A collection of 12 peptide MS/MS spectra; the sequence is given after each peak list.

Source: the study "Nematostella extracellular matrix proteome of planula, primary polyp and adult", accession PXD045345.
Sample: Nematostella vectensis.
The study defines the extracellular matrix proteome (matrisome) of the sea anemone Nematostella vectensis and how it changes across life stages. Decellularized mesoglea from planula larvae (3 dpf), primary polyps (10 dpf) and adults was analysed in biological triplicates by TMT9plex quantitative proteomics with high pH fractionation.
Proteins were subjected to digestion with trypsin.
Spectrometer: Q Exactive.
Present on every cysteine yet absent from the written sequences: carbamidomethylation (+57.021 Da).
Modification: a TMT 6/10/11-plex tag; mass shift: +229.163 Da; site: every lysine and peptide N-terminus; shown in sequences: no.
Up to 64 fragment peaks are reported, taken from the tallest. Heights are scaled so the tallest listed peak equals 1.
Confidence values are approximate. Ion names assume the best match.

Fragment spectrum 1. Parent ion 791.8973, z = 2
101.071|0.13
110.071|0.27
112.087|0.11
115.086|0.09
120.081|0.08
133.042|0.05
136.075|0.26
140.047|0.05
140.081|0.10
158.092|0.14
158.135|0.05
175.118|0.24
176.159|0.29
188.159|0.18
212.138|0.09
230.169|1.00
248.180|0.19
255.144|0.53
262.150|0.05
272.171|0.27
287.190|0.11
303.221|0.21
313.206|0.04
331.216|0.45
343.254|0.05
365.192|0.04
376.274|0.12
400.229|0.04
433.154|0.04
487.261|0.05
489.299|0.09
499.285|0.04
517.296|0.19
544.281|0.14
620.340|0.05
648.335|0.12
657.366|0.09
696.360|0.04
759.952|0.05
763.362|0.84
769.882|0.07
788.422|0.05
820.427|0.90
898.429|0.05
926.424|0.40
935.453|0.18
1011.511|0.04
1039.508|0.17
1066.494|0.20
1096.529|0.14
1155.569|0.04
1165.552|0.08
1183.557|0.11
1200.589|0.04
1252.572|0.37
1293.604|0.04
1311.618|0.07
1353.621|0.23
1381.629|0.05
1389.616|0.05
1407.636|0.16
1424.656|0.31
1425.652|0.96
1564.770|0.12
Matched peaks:
m/z 175.118: y1 +R
m/z 272.171: y2 +P
m/z 400.229: y3 +Q
m/z 487.261: y4 +S
m/z 544.281: y5 +G
m/z 657.366: y6 +L
m/z 820.427: y7 +Y
m/z 935.453: y8 +D
m/z 1066.494: y9 +M
m/z 1252.572: y10 +W
m/z 331.216: b1 +T
m/z 517.296: b2 +W
m/z 648.335: b3 +M
m/z 763.362: b4 +D
m/z 926.424: b5 +Y
m/z 1039.508: b6 +L
m/z 1096.529: b7 +G
m/z 1183.557: b8 +S
m/z 1311.618: b9 +Q
m/z 158.092: y1-17
m/z 255.144: y2-17
m/z 499.285: b2-18
m/z 1165.552: b8-18
m/z 1293.604: b9-18
m/z 303.221: a1
m/z 489.299: a2
m/z 620.340: a3
m/z 898.429: a5
m/z 1011.511: a6
m/z 1155.569: a8
m/z 433.154: int WMD
m/z 101.071: imm. Q
m/z 112.087: imm. R-17
m/z 136.075: imm. Y
m/z 230.169: intact tag
Possible peptides:
1. TWMDYLGSQPR (prob. 99%)
Precursor error: -0.8 ppm
Protein match: Nicalin (NEMVEDRAFT_v1g191831, A7SNU3)
Precursor neutral mass: 1581.780 Da
Order taken from the database: none

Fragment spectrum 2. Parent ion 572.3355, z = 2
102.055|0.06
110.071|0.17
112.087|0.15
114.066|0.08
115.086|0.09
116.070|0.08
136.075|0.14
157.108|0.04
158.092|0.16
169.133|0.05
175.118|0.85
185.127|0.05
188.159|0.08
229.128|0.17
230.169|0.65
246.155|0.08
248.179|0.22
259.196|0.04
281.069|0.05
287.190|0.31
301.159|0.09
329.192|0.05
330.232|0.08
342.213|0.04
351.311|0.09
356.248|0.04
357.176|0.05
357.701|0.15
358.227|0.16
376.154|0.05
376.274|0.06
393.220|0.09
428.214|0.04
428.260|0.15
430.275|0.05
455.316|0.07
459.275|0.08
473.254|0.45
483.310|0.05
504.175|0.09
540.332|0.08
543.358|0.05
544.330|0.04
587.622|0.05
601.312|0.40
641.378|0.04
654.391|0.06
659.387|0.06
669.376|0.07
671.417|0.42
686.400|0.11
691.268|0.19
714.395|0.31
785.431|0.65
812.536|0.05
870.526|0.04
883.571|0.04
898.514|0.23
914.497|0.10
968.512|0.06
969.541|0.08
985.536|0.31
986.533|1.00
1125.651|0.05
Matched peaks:
m/z 175.118: y1 +R
m/z 246.155: y2 +A
m/z 430.275: y4 +AI
m/z 543.358: y5 +I
m/z 671.417: y6 +Q
m/z 358.227: b1 +Q
m/z 473.254: b2 +D
m/z 601.312: b3 +Q
m/z 714.395: b4 +I
m/z 785.431: b5 +A
m/z 898.514: b6 +I
m/z 157.108: y1-18
m/z 158.092: y1-17
m/z 229.128: y2-17
m/z 342.213: y3-17
m/z 654.391: y6-17
m/z 330.232: a1
m/z 686.400: a4
m/z 870.526: a6
m/z 185.127: int IA
m/z 357.176: int DQI
m/z 428.214: int DQIA
m/z 112.087: imm. R-17
m/z 230.169: intact tag
Possible peptides:
1. QDQIAIAR (prob. 99%)
Precursor error: -4.0 ppm
Precursor neutral mass: 1142.656 Da
Order taken from the database: none

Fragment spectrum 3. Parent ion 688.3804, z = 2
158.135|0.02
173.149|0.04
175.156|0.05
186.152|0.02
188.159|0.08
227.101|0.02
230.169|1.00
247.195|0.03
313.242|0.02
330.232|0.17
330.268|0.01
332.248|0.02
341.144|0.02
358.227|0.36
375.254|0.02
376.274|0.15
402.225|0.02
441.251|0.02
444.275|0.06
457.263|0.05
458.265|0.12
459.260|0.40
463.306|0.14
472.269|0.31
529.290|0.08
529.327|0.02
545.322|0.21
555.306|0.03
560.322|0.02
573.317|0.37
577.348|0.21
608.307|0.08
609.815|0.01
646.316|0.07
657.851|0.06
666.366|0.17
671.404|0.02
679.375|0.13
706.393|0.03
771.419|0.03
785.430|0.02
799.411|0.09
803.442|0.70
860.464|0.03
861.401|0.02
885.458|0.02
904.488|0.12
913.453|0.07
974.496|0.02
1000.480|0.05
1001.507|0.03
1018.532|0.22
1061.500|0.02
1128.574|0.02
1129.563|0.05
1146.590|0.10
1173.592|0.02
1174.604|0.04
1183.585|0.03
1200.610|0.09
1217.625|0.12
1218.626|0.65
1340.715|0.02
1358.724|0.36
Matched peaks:
m/z 376.274: y1 +K
m/z 463.306: y2 +S
m/z 577.348: y3 +N
m/z 706.393: y4 +E
m/z 803.442: y5 +P
m/z 402.225: y5^2
m/z 904.488: y6 +T
m/z 1018.532: y7 +N
m/z 358.227: b1 +Q
m/z 472.269: b2 +N
m/z 573.317: b3 +T
m/z 799.411: b5 +PE
m/z 913.453: b6 +N
m/z 1000.480: b7 +S
m/z 560.322: y3-17
m/z 785.430: y5-18
m/z 1001.507: y7-17
m/z 555.306: b3-18
m/z 330.232: a1
m/z 444.275: a2
m/z 545.322: a3
m/z 771.419: a5
m/z 885.458: a6
m/z 679.375: p-18^2
m/z 227.101: int PE
m/z 341.144: int PEN
m/z 230.169: intact tag
Possible peptides:
1. QNTPENSK (prob. 99%)
Precursor error: -3.4 ppm
Protein match: Dolichyl-diphosphooligosaccharide--protein glycosyltransferase subunit STT3A (NEMVEDRAFT_v1g180767, A7RQD2)
Precursor neutral mass: 1374.746 Da
Order taken from the database: none

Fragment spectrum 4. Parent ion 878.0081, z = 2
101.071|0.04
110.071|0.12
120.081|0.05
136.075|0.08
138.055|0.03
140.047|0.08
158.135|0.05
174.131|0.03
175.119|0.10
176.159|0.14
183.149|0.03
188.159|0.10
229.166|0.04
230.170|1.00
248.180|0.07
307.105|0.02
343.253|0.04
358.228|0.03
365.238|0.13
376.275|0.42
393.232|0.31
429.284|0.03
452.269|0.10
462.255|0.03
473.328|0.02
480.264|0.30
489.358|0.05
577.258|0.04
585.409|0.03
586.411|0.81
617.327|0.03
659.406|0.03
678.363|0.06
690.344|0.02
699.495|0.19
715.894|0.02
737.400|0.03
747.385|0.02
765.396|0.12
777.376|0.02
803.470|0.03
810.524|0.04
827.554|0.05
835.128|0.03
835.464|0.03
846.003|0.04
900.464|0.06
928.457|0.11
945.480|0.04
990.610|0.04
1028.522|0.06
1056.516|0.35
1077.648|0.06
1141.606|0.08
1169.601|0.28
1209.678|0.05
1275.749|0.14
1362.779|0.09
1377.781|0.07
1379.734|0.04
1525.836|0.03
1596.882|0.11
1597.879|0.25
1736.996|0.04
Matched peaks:
m/z 376.275: y1 +K
m/z 489.358: y2 +L
m/z 586.411: y3 +P
m/z 699.495: y4 +L
m/z 827.554: y5 +Q
m/z 990.610: y6 +Y
m/z 1077.648: y7 +S
m/z 1275.749: y9 +PT
m/z 1362.779: y10 +S
m/z 393.232: b1 +Y
m/z 480.264: b2 +S
m/z 678.363: b4 +PT
m/z 765.396: b5 +S
m/z 928.457: b6 +Y
m/z 1056.516: b7 +Q
m/z 1169.601: b8 +L
m/z 1379.734: b10 +PL
m/z 810.524: y5-17
m/z 462.255: b2-18
m/z 747.385: b5-18
m/z 365.238: a1
m/z 452.269: a2
m/z 737.400: a5
m/z 900.464: a6
m/z 1028.522: a7
m/z 1141.606: a8
m/z 577.258: int PTSYQ
m/z 690.344: int PTSYQL
m/z 101.071: imm. Q
m/z 136.075: imm. Y
m/z 230.170: intact tag
Possible peptides:
1. YSPTSYQLPLK (prob. 99%)
Precursor error: -0.2 ppm
Protein match: APCDD1 domain-containing protein (NEMVEDRAFT_v1g121336, A7SK84)
Precursor neutral mass: 1754.002 Da
Order taken from the database: P3-T4

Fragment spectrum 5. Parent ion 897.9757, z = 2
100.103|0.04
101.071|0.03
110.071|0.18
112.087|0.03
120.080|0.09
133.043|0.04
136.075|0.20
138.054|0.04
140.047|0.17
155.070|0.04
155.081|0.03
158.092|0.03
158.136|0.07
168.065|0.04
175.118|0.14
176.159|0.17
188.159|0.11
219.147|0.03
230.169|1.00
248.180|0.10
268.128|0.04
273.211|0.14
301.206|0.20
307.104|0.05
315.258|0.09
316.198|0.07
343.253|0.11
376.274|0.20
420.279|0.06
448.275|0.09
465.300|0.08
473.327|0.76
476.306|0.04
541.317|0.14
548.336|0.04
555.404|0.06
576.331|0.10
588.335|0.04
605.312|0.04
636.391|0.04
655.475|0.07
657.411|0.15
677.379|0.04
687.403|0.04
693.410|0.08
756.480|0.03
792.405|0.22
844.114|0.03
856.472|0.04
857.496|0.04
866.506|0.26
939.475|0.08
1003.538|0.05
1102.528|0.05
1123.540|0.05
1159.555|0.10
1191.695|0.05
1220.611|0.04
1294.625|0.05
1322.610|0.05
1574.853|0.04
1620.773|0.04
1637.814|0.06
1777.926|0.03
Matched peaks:
m/z 376.274: y1 +K
m/z 473.327: y2 +P
m/z 636.391: y3 +Y
m/z 693.410: y4 +G
m/z 856.472: y5 +Y
m/z 1003.538: y6 +F
m/z 301.206: b1 +A
m/z 448.275: b2 +F
m/z 576.331: b3 +Q
m/z 677.379: b4 +T
m/z 792.405: b5 +D
m/z 939.475: b6 +F
m/z 1102.528: b7 +Y
m/z 1159.555: b8 +G
m/z 1322.610: b9 +Y
m/z 273.211: a1
m/z 420.279: a2
m/z 548.336: a3
m/z 1294.625: a9
m/z 101.071: imm. Q
m/z 120.080: imm. F
m/z 136.075: imm. Y
m/z 230.169: intact tag
Possible peptides:
1. AFQTDFYGYPK (prob. 99%)
Precursor error: -1.4 ppm
Protein match: GREB1-like protein (NEMVEDRAFT_v1g246161, A7SM94)
Precursor neutral mass: 1793.937 Da
Order taken from the database: none

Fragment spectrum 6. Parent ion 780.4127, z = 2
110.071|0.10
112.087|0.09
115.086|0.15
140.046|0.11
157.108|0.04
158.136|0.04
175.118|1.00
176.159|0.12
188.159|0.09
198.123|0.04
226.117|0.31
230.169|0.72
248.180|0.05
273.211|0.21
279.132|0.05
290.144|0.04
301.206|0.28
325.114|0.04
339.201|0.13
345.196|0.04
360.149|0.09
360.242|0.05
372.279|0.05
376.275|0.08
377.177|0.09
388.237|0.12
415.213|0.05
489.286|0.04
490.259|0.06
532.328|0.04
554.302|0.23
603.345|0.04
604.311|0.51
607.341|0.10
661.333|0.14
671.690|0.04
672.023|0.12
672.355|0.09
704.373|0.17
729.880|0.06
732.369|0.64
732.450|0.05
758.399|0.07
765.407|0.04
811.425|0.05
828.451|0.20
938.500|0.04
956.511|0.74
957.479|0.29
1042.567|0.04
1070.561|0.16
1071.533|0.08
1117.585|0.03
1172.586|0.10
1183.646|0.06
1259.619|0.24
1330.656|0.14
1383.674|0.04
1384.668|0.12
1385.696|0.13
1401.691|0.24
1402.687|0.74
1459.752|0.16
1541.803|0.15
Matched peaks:
m/z 175.118: y1 +R
m/z 290.144: y2 +D
m/z 377.177: y3 +S
m/z 490.259: y4 +I
m/z 603.345: y5 +I
m/z 828.451: y7 +PQ
m/z 956.511: y9 +GA
m/z 1071.533: y10 +D
m/z 1172.586: y11 +T
m/z 1259.619: y12 +S
m/z 301.206: b1 +A
m/z 388.237: b2 +S
m/z 489.286: b3 +T
m/z 604.311: b4 +D
m/z 661.333: b5 +G
m/z 732.369: b6 +A
m/z 957.479: b8 +PQ
m/z 1070.561: b9 +I
m/z 1183.646: b10 +I
m/z 1385.696: b12 +SD
m/z 157.108: y1-18
m/z 360.149: y3-17
m/z 938.500: y9-18
m/z 273.211: a1
m/z 360.242: a2
m/z 704.373: a6
m/z 1042.567: a9
m/z 198.123: int PQ-28
m/z 226.117: int PQ
m/z 339.201: int PQI
m/z 112.087: imm. R-17
m/z 230.169: intact tag
Possible peptides:
1. ASTDGAPQIISDR (prob. 99%)
Precursor error: -2.9 ppm
Protein match: SH3 domain-containing protein (NEMVEDRAFT_v1g237996, A7RG30)
Precursor neutral mass: 1558.811 Da
Order taken from the database: P7-Q8

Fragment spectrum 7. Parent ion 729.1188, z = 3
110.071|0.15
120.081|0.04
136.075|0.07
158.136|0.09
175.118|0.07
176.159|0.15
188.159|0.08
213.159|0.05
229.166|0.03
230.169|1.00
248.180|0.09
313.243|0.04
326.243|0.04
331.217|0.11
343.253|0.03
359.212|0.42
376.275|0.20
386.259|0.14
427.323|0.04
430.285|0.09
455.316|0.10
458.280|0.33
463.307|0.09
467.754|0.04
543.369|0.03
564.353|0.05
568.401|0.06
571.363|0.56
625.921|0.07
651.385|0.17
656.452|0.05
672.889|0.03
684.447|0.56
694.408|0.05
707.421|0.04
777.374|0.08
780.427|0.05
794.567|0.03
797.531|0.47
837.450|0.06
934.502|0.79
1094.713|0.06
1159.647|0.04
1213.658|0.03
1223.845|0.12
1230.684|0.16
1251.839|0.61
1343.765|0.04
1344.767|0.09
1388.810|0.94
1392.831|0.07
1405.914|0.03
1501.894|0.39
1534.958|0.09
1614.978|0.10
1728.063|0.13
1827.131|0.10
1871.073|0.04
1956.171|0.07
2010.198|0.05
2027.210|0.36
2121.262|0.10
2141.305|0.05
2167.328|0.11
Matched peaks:
m/z 376.275: y1 +K
m/z 463.307: y2 +S
m/z 564.353: y3 +T
m/z 651.385: y4 +S
m/z 780.427: y5 +E
m/z 837.450: y6 +G
m/z 934.502: y7 +P
m/z 467.754: y7^2
m/z 1388.810: y9 +PK
m/z 1501.894: y10 +L
m/z 1614.978: y11 +I
m/z 1728.063: y12 +L
m/z 1827.131: y13 +V
m/z 359.212: b1 +E
m/z 458.280: b2 +V
m/z 571.363: b3 +L
m/z 684.447: b4 +I
m/z 797.531: b5 +L
m/z 1251.839: b7 +PK
m/z 1405.914: b9 +PG
m/z 1534.958: b10 +E
m/z 331.217: a1
m/z 430.285: a2
m/z 543.369: a3
m/z 656.452: a4
m/z 1223.845: a7
m/z 213.159: int VL
m/z 326.243: int VLI
m/z 427.323: int PK-28
m/z 455.316: int PK
m/z 568.401: int LPK
m/z 230.169: intact tag
Possible peptides:
1. EVLILPKPGESTSK (prob. 99%)
Precursor error: +0.3 ppm
Protein match: phosphopyruvate hydratase (NEMVEDRAFT_v1g159029, A7RIB7)
Precursor neutral mass: 2184.335 Da
Order taken from the database: P6-K7

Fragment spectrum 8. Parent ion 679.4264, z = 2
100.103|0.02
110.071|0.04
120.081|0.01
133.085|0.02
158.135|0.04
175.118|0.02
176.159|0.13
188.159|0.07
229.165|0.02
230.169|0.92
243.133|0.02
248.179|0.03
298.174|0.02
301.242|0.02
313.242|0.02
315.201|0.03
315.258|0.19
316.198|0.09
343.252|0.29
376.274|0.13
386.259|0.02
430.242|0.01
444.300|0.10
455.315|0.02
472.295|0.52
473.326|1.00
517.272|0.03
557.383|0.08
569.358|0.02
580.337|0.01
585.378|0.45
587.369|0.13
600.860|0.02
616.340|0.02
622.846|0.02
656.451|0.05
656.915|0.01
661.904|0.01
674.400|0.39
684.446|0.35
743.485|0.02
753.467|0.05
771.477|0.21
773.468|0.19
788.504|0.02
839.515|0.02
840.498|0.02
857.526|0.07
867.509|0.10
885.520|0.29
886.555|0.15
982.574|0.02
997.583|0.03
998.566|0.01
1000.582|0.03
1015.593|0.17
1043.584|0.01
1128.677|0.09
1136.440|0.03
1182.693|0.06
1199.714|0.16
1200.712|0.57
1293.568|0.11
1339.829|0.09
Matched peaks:
m/z 376.274: y1 +K
m/z 473.326: y2 +P
m/z 587.369: y3 +N
m/z 674.400: y4 +S
m/z 773.468: y5 +V
m/z 886.555: y6 +L
m/z 1015.593: y7 +E
m/z 343.252: b1 +L
m/z 472.295: b2 +E
m/z 585.378: b3 +L
m/z 684.446: b4 +V
m/z 771.477: b5 +S
m/z 885.520: b6 +N
m/z 982.574: b7 +P
m/z 455.315: y2-18
m/z 569.358: y3-18
m/z 997.583: y7-18
m/z 998.566: y7-17
m/z 753.467: b5-18
m/z 867.509: b6-18
m/z 315.258: a1
m/z 444.300: a2
m/z 557.383: a3
m/z 656.451: a4
m/z 743.485: a5
m/z 857.526: a6
m/z 243.133: int EL
m/z 230.169: intact tag
Possible peptides:
1. LELVSNPK (prob. 99%)
Precursor error: +0.0 ppm
Protein match: Uncharacterized protein (NEMVEDRAFT_v1g177548, A7RGF6)
Precursor neutral mass: 1356.838 Da
Order taken from the database: none

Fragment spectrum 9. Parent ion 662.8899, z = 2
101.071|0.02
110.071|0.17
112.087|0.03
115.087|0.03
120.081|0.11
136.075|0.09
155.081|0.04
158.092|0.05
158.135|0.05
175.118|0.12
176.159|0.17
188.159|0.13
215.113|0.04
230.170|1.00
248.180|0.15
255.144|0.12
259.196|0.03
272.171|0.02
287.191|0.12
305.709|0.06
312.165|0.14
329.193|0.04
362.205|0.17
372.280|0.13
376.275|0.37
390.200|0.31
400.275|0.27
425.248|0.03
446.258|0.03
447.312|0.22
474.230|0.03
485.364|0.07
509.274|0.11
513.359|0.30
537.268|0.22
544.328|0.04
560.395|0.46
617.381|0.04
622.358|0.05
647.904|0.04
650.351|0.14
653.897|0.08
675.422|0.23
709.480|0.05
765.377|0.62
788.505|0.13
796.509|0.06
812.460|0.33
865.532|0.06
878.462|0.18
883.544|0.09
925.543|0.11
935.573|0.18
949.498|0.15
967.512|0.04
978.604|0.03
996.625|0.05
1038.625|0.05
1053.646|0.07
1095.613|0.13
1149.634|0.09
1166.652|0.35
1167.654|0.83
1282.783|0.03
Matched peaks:
m/z 376.275: y1 +K
m/z 447.312: y2 +A
m/z 560.395: y3 +L
m/z 675.422: y4 +D
m/z 788.505: y5 +I
m/z 935.573: y6 +F
m/z 390.200: b1 +C
m/z 537.268: b2 +F
m/z 650.351: b3 +I
m/z 765.377: b4 +D
m/z 878.462: b5 +L
m/z 949.498: b6 +A
m/z 362.205: a1
m/z 509.274: a2
m/z 622.358: a3
m/z 120.081: imm. F
m/z 230.170: intact tag
Possible peptides:
1. CFIDLAK (prob. 99%)
Precursor error: +2.0 ppm
Protein match: Uncharacterized protein (NEMVEDRAFT_v1g245535, A7SIT4)
Precursor neutral mass: 1323.765 Da
Order taken from the database: none

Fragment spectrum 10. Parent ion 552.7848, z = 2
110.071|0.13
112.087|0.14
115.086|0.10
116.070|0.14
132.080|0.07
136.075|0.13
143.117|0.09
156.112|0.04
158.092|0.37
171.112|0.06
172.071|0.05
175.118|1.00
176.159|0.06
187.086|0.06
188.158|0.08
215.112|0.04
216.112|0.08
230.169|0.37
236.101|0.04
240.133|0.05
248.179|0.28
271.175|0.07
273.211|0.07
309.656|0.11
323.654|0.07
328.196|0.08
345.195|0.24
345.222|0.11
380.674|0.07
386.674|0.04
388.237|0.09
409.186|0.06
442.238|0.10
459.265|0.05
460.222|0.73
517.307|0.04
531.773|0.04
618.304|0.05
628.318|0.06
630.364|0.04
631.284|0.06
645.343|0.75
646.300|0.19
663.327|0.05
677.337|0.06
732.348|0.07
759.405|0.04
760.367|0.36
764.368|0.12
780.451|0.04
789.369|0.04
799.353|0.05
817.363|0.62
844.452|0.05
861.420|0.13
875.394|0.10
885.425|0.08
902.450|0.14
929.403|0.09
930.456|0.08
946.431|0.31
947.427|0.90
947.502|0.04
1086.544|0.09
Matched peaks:
m/z 175.118: y1 +R
m/z 345.222: y3 +GL
m/z 459.265: y4 +N
m/z 645.343: y5 +W
m/z 760.367: y6 +D
m/z 345.195: b1 +D
m/z 460.222: b2 +D
m/z 646.300: b3 +W
m/z 817.363: b5 +NG
m/z 158.092: y1-17
m/z 271.175: y2-17
m/z 328.196: y3-17
m/z 442.238: y4-17
m/z 628.318: y5-17
m/z 799.353: b5-18
m/z 618.304: a3
m/z 789.369: a5
m/z 143.117: int GL-28
m/z 171.112: int GL
m/z 172.071: int NG
m/z 112.087: imm. R-17
m/z 230.169: intact tag
Possible peptides:
1. DDWNGLR (prob. 99%)
Precursor error: -1.1 ppm
Precursor neutral mass: 1103.555 Da
Order taken from the database: none

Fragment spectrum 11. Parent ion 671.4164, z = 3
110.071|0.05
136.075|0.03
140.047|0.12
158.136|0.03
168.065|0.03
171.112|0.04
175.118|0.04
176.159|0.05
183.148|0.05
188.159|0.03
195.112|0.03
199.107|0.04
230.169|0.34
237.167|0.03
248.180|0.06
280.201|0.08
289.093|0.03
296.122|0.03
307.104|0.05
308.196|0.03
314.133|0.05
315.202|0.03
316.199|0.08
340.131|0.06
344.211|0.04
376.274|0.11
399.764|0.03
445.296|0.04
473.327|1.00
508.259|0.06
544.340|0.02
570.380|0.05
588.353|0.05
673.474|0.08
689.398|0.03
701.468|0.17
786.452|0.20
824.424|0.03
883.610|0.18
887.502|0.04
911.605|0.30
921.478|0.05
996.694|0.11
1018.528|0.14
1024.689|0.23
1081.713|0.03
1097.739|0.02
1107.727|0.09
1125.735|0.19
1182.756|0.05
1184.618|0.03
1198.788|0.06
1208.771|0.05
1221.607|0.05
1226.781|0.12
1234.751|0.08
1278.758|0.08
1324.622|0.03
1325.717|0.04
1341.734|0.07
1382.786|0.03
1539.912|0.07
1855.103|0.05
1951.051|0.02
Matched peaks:
m/z 376.274: y1 +K
m/z 473.327: y2 +P
m/z 237.167: y2^2
m/z 588.353: y3 +D
m/z 689.398: y4 +T
m/z 786.452: y5 +P
m/z 887.502: y6 +T
m/z 344.211: b1 +N
m/z 701.468: b2 +K
m/z 399.764: b3^2 +P
m/z 911.605: b4 +I
m/z 1024.689: b5 +I
m/z 1125.735: b6 +T
m/z 1226.781: b7 +T
m/z 1539.912: b10 +PTD
m/z 1107.727: b6-18
m/z 1208.771: b7-18
m/z 673.474: a2
m/z 883.610: a4
m/z 996.694: a5
m/z 1097.739: a6
m/z 1198.788: a7
m/z 171.112: int TP-28
m/z 199.107: int TP
m/z 296.122: int PTD-18
m/z 314.133: int PTD
m/z 230.169: intact tag
Possible peptides:
1. NKPIITTPTDPK (prob. 99%)
Precursor error: -0.6 ppm
Protein match: Proline-rich protein 5 (NEMVEDRAFT_v1g233194, A7SGM9)
Precursor neutral mass: 2011.227 Da
Order taken from the database: none

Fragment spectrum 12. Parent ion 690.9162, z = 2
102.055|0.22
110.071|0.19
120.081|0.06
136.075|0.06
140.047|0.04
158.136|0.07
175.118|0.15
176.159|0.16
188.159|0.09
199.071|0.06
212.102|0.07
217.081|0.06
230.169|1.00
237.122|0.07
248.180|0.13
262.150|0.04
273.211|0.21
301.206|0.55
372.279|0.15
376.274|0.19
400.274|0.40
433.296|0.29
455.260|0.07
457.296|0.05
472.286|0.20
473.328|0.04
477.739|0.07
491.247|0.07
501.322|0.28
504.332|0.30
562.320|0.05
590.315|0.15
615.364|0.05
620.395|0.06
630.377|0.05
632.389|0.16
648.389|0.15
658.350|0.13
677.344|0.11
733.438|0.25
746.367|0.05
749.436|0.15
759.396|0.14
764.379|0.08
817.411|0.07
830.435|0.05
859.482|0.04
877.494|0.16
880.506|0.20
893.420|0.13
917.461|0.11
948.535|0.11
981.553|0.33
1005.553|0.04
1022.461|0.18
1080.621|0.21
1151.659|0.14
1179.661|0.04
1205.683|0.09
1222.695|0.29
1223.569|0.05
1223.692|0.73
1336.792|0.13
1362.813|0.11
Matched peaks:
m/z 376.274: y1 +K
m/z 433.296: y2 +G
m/z 504.332: y3 +A
m/z 632.389: y4 +Q
m/z 733.438: y5 +T
m/z 880.506: y6 +F
m/z 981.553: y7 +T
m/z 1080.621: y8 +V
m/z 301.206: b1 +A
m/z 400.274: b2 +V
m/z 501.322: b3 +T
m/z 648.389: b4 +F
m/z 749.436: b5 +T
m/z 877.494: b6 +Q
m/z 948.535: b7 +A
m/z 1005.553: b8 +G
m/z 615.364: y4-17
m/z 630.377: b4-18
m/z 859.482: b6-18
m/z 273.211: a1
m/z 372.279: a2
m/z 473.328: a3
m/z 620.395: a4
m/z 120.081: imm. F
m/z 230.169: intact tag
Possible peptides:
1. AVTFTQAGK (prob. 99%)
Precursor error: +0.0 ppm
Protein match: RRP12-like protein (NEMVEDRAFT_v1g82572, A7RIM7)
Precursor neutral mass: 1379.818 Da
Order taken from the database: none